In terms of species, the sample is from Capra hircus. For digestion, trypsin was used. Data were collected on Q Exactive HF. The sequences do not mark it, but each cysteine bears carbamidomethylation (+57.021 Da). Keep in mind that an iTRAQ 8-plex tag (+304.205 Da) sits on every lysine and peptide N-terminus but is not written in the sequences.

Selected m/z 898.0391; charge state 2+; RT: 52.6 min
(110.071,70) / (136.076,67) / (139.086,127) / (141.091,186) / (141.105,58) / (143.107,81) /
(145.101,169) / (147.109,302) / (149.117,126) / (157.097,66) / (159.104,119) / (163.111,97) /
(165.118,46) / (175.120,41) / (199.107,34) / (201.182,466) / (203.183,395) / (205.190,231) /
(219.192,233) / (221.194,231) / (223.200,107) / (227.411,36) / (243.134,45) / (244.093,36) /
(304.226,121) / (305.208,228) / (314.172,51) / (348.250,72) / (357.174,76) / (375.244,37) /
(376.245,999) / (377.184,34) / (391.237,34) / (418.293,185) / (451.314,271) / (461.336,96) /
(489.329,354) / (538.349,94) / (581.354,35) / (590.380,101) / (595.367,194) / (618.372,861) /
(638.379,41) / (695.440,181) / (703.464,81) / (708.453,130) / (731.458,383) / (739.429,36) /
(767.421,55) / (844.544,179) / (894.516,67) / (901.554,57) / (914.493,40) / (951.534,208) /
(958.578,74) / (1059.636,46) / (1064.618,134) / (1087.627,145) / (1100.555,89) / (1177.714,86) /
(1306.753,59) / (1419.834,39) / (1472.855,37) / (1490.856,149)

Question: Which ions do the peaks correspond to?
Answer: 243.134: IE internal | 244.093: GGE internal | 305.208: intact tag | 348.250: a(1) | 357.174: LGGE internal | 376.245: b(1) | 451.314: y(1) | 461.336: a(2) | 489.329: b(2) | 538.349: y(2) | 590.380: a(3) | 595.367: y(3) | 618.372: b(3) | 703.464: a(4) | 708.453: y(4) | 731.458: b(4) | 844.544: b(5) | 894.516: y(6) | 901.554: b(6) | 951.534: y(7) | 958.578: b(7) | 1059.636: a(8) | 1064.618: y(8) | 1087.627: b(8) | 1177.714: y(9) | 1306.753: y(10) | 1419.834: y(11)

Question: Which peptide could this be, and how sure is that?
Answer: AIEILGGELGSK 99%